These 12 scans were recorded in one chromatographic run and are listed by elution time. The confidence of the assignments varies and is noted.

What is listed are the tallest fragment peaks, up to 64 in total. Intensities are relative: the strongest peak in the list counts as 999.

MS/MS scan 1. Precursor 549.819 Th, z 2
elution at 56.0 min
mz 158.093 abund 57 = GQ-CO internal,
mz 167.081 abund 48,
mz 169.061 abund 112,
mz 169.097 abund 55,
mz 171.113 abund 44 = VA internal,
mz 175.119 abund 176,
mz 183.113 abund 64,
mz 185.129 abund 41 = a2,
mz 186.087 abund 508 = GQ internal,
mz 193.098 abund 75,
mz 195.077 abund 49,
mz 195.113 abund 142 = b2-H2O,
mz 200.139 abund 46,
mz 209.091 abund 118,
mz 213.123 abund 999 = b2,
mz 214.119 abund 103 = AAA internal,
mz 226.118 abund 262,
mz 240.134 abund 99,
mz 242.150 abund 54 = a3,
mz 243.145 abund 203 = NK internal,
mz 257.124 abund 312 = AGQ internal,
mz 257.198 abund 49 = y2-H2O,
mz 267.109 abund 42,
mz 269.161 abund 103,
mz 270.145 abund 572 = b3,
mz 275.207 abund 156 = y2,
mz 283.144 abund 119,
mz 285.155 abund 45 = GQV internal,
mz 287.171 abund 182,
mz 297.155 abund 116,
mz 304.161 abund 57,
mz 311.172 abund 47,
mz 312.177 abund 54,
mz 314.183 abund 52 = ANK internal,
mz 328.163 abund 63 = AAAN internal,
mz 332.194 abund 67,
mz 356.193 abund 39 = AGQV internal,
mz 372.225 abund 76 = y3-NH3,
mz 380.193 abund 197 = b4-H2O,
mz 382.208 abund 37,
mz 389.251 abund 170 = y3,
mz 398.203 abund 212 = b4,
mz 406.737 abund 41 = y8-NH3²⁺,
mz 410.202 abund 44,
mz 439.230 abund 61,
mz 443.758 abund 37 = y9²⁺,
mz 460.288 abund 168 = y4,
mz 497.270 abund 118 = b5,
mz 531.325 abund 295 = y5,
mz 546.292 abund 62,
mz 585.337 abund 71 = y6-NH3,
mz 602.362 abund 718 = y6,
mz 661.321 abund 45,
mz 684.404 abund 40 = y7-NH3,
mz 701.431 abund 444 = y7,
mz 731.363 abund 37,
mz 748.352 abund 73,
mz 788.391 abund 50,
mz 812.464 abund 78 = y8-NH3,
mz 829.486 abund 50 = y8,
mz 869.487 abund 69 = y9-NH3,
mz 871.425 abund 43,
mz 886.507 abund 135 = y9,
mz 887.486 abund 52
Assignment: (fo)-IAGQVAAANKK
Certainty: 90%
Modified residues: formylation on the N-terminus
Explained intensity: 73%
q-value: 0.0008
Precursor neutral mass: 1097.623 Da

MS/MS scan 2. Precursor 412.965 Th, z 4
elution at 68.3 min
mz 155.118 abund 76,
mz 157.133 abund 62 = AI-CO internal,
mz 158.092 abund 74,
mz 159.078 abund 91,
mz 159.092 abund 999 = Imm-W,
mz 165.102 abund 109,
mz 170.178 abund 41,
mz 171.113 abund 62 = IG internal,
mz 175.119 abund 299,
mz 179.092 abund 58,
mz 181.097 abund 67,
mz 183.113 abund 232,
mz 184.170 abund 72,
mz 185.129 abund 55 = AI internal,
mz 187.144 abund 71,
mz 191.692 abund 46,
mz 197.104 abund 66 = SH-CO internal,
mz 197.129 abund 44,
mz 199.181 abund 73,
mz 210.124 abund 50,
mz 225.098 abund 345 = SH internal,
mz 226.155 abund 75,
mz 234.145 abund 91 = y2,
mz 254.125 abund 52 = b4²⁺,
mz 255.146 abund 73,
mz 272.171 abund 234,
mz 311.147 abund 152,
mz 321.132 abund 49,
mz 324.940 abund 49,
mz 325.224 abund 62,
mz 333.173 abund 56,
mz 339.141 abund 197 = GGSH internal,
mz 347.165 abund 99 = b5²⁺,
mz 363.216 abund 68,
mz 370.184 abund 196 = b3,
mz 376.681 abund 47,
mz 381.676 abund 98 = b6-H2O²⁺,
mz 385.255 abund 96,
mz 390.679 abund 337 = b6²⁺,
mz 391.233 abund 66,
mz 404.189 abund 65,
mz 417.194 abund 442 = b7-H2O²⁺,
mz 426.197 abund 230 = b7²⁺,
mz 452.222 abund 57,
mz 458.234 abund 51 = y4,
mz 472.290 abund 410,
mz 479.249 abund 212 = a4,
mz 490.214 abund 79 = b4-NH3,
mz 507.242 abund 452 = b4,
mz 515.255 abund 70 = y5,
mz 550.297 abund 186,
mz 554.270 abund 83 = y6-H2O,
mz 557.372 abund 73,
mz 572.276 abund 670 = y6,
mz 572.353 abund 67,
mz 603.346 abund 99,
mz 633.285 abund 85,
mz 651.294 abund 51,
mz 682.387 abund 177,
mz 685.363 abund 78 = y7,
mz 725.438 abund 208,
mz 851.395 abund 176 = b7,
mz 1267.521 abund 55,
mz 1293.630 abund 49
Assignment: (fo)-RANHWSAIIGGSHSK
Certainty: 85%
Modified residues: formylation on the N-terminus
Explained intensity: 56%
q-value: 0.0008
Precursor neutral mass: 1647.831 Da

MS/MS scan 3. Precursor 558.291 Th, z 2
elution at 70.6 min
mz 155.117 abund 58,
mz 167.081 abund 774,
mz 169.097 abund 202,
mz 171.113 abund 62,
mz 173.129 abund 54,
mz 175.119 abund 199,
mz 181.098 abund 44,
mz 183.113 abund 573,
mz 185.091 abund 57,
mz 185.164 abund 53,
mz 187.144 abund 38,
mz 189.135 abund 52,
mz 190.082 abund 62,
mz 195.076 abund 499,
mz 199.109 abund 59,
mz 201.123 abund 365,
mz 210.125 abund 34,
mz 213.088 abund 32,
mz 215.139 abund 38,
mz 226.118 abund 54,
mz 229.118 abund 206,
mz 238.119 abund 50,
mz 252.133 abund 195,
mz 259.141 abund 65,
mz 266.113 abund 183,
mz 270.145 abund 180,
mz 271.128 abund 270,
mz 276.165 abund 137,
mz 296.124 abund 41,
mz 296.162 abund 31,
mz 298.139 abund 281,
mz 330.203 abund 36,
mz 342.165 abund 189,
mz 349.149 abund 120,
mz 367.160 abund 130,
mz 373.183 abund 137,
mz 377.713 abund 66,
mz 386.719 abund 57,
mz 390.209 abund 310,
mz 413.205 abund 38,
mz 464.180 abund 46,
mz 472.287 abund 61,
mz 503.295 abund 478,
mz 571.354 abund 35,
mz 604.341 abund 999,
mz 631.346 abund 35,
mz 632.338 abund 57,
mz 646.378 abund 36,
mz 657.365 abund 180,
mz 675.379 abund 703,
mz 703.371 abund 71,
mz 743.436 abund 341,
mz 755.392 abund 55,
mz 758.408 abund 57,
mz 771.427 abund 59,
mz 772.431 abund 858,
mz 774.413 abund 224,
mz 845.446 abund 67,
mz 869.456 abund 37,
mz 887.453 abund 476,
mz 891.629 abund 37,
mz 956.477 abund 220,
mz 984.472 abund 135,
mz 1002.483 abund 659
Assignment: none found
Precursor neutral mass: 1114.567 Da

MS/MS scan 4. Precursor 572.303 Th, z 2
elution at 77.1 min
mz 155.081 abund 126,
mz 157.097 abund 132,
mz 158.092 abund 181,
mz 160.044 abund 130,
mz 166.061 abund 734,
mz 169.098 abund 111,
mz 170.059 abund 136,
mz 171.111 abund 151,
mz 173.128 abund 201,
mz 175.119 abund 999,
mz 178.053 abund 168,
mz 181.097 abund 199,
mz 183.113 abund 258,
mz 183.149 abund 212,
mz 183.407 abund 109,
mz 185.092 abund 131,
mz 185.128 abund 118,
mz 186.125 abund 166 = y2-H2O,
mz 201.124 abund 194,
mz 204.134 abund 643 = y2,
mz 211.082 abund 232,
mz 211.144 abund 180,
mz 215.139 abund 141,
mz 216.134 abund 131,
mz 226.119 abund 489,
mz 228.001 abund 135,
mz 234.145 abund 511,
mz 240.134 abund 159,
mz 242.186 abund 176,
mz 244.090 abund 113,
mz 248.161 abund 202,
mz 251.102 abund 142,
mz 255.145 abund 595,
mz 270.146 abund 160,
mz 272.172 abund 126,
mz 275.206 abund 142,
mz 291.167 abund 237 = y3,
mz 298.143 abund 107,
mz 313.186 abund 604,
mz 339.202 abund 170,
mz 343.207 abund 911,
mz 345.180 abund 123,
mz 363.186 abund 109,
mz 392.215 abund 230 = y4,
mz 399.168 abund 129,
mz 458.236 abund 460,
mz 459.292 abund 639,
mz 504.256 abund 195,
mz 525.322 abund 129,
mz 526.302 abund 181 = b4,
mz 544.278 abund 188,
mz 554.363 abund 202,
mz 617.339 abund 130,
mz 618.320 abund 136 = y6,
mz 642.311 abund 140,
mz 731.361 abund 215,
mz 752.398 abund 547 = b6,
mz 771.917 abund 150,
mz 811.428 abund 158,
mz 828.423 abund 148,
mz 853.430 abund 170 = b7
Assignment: (fo)-IDRLPETSGK
Certainty: 30%
Precursor neutral mass: 1142.591 Da

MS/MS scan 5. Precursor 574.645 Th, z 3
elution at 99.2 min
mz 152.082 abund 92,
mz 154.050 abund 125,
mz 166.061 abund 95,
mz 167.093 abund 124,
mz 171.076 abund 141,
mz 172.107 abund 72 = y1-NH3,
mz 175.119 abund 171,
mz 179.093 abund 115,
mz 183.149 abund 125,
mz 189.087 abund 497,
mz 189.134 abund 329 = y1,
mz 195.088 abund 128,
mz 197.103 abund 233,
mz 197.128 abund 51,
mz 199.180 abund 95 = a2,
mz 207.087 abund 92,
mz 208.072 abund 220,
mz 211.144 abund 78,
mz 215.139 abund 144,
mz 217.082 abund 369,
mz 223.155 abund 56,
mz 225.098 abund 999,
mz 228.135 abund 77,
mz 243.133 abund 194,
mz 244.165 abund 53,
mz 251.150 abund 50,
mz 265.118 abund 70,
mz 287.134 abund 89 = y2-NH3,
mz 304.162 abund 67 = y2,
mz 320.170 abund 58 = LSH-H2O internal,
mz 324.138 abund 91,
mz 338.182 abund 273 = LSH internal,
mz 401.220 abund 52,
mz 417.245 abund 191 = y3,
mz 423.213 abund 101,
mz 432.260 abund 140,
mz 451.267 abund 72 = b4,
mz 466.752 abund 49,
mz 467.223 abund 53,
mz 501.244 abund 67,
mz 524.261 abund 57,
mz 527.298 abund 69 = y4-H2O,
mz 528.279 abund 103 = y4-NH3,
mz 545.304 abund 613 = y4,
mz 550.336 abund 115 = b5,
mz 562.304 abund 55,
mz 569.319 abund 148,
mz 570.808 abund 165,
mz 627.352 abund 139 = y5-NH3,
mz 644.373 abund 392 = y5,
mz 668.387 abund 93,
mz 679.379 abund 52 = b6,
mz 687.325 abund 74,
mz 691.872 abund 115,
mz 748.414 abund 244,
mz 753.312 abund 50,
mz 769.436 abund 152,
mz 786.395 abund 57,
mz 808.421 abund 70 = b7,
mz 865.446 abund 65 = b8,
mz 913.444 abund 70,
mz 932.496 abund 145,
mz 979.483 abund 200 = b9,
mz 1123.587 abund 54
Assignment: ILSHVEEGNVVQLDR(me)
Certainty: 55%
Other candidates: ILSHVEEGNVVQLD(me)R (prob. 35%)
Precursor neutral mass: 1720.913 Da

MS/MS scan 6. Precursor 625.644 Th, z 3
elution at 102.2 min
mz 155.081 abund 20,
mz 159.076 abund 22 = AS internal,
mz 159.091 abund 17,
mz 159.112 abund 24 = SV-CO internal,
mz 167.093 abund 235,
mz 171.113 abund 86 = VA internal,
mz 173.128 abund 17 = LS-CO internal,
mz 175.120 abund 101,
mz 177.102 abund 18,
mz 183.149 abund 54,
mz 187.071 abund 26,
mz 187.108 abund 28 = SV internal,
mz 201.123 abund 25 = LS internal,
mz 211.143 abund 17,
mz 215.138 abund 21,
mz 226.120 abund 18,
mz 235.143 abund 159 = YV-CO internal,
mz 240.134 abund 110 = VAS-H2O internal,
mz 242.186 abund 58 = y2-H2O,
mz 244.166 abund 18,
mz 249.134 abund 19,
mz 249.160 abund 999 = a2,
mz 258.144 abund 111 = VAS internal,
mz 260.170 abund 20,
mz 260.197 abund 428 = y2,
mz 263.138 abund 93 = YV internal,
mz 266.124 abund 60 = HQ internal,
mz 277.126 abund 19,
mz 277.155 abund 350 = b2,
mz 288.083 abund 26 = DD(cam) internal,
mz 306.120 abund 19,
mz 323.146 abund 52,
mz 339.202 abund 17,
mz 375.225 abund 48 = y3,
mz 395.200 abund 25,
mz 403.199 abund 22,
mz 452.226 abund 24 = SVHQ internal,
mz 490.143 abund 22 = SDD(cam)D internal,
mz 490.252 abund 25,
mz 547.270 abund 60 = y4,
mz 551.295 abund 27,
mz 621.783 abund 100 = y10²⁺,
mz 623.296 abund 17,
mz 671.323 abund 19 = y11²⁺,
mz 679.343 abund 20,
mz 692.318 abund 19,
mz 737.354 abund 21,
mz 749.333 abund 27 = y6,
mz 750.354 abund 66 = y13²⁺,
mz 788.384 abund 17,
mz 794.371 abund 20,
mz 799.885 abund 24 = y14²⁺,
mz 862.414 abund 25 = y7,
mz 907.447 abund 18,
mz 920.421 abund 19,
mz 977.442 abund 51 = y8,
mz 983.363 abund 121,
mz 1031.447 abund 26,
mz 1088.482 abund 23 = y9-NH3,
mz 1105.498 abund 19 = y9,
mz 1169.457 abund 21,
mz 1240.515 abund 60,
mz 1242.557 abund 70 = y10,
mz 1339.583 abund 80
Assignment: IYVASVHQDLSDD(cam)DIK
Certainty: 45%
Other candidates: IYVASVHQDLSD(cam)DDIK (prob. 25%)
Precursor neutral mass: 1873.910 Da

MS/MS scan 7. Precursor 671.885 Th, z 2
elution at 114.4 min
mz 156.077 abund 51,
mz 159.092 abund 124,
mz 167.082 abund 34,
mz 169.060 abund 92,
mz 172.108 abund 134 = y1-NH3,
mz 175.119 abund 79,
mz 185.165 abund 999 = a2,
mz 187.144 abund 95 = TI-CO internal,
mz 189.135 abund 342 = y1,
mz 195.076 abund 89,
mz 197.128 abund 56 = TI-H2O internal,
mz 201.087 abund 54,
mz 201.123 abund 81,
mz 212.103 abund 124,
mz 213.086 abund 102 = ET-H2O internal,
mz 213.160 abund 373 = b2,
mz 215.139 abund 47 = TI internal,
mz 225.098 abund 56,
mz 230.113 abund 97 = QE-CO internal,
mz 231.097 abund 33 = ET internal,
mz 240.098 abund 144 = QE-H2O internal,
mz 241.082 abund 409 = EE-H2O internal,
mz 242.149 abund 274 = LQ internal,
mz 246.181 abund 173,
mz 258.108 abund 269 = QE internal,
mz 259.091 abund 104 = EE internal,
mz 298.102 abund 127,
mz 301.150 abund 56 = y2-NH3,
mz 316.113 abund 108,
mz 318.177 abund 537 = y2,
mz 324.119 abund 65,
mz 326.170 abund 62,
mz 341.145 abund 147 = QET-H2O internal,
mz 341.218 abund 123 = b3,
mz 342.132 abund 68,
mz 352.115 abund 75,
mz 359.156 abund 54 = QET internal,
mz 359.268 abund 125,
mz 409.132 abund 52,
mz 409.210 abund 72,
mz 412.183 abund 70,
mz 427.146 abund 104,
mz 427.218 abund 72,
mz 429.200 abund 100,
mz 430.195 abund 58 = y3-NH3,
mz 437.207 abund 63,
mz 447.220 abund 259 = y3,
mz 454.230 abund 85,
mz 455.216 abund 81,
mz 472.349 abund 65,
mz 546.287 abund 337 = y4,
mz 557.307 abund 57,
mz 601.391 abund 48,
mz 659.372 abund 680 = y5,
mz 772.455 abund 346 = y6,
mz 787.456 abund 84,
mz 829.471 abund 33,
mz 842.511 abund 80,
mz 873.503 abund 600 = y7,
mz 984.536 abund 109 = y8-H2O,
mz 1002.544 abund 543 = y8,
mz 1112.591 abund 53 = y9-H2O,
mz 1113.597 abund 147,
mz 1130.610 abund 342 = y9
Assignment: VLQETILVEER(me)
Certainty: 75%
Other candidates: VLQETILVEE(me)R (prob. 10%)
Precursor neutral mass: 1341.755 Da

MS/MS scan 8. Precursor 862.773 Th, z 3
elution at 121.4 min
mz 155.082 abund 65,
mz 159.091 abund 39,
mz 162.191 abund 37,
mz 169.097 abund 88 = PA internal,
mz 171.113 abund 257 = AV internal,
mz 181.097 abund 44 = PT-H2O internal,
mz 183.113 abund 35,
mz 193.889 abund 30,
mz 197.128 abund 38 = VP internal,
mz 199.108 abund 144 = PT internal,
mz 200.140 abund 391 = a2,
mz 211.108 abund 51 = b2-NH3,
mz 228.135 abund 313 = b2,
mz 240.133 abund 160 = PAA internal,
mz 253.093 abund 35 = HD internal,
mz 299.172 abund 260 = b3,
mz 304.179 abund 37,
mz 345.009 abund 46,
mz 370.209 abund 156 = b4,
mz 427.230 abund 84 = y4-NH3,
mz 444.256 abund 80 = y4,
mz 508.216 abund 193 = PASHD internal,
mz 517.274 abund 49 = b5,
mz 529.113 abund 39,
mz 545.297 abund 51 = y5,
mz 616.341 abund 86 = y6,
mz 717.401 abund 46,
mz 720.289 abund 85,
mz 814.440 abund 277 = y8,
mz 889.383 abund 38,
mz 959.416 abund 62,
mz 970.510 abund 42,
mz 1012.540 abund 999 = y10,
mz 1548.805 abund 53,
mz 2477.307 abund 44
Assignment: NLAAFPASHDPDPAAVPTPTATPSAR(me)
Certainty: 35%
Precursor neutral mass: 2585.297 Da

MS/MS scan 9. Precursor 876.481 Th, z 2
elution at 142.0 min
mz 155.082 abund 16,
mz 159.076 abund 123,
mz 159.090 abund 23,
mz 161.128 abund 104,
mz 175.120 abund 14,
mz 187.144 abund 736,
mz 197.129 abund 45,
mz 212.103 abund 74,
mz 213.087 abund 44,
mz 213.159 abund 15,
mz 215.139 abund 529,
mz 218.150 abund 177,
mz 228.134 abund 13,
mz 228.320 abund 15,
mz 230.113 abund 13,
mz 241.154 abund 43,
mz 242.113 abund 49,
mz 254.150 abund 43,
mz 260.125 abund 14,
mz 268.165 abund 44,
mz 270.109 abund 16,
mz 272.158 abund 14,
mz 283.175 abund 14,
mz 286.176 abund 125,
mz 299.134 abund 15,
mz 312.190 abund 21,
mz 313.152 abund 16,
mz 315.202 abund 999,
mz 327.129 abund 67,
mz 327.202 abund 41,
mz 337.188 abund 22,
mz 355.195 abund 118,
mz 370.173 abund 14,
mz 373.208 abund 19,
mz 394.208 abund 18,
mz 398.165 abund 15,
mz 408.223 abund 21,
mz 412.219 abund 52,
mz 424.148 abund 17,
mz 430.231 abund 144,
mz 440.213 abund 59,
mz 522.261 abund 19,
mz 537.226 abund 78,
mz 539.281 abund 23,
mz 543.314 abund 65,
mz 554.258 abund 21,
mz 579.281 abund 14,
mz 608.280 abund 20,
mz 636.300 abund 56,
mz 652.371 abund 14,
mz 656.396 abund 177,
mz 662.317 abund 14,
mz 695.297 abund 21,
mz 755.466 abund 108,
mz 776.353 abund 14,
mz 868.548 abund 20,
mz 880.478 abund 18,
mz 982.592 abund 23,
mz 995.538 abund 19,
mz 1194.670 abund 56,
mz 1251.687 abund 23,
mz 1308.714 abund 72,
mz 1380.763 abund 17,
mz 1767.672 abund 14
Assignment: unidentified
Precursor neutral mass: 1750.947 Da

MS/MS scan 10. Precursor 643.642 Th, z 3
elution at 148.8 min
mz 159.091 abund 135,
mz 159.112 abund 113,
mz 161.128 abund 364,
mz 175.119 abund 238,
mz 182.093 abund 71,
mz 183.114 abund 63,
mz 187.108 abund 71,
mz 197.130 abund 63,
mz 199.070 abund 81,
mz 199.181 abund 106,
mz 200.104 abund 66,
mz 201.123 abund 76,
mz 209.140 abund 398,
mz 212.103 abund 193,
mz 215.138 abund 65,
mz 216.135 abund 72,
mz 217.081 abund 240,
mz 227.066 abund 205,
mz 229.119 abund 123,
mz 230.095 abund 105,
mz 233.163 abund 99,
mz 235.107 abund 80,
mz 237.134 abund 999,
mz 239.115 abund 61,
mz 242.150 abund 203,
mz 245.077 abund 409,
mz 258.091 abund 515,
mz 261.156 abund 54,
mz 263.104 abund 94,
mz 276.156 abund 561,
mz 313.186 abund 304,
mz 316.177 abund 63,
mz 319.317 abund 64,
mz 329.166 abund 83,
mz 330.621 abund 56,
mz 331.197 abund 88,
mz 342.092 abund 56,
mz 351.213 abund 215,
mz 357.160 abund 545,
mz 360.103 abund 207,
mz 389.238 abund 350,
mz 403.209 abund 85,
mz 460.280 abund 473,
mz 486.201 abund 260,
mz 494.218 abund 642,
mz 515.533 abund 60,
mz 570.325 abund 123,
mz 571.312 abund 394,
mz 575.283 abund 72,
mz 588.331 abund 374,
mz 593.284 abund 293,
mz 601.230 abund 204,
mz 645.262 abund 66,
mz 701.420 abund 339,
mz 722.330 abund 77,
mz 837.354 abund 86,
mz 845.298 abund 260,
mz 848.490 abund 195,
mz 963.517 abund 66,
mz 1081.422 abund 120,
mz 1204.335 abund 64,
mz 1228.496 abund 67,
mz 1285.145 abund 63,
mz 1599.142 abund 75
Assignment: no reliable match
Precursor neutral mass: 1927.904 Da

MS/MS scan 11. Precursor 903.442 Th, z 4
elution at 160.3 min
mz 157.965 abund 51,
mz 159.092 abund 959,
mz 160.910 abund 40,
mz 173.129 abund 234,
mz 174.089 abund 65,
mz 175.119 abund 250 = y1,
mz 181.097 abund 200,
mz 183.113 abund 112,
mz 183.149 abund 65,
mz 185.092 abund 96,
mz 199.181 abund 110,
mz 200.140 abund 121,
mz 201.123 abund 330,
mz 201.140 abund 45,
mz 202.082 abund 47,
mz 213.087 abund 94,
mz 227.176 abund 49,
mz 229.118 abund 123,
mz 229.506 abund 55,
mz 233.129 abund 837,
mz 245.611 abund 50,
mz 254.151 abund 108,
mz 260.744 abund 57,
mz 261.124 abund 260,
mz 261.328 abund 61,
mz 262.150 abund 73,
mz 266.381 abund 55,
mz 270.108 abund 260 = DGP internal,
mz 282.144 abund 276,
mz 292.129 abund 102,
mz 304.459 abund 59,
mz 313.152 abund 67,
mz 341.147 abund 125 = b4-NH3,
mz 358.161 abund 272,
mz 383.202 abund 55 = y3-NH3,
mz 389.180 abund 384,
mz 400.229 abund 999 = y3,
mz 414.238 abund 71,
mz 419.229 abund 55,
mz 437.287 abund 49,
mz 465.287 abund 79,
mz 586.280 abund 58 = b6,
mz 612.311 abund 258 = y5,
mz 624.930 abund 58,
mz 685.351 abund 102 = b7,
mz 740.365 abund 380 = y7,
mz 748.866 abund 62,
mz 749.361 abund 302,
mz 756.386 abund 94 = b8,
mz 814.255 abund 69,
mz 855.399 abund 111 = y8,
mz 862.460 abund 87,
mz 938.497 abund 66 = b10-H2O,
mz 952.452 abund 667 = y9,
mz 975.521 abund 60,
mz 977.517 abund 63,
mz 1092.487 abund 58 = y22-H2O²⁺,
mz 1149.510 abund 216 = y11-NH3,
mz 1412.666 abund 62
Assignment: GDKGDLVALSLPSGPGHGDSDGPISLDVPDGAPDPQR with an M+2 precursor
Certainty: 90%
Modified residues: none
Explained intensity: 36%
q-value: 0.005
Precursor neutral mass: 3609.739 Da (M+2 peak)

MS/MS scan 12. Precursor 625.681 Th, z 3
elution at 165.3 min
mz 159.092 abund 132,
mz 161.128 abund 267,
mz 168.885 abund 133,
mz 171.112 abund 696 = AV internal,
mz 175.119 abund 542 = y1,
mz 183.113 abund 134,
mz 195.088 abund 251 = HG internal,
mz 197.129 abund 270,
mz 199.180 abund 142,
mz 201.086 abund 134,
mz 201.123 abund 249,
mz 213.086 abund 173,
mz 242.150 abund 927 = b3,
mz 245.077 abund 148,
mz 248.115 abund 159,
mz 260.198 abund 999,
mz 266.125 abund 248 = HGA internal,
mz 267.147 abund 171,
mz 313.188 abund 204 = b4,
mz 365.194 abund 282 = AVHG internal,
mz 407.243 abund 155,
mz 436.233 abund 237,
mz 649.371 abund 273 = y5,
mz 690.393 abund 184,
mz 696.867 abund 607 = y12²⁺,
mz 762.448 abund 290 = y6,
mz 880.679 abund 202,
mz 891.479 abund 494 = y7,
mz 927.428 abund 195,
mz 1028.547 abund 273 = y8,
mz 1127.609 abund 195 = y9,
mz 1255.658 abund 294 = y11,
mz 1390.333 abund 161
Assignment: AAVAAVHGAVHELLE(me)FAR
Certainty: 55%
Other candidates: AAVAAVHGAVHELLEFAR(me) (prob. 20%)
Precursor neutral mass: 1874.021 Da

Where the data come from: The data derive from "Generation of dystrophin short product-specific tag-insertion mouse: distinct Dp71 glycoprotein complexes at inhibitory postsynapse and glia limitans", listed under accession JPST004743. Source organism: Mus musculus. Anti-HA immunoprecipitation of Dp71 complexes from adult mouse brain tissue; LC-MS/MS on a Q Exactive. Proteins were digested with trypsin. Fragment spectra were generated by HCD and measured on Q Exactive.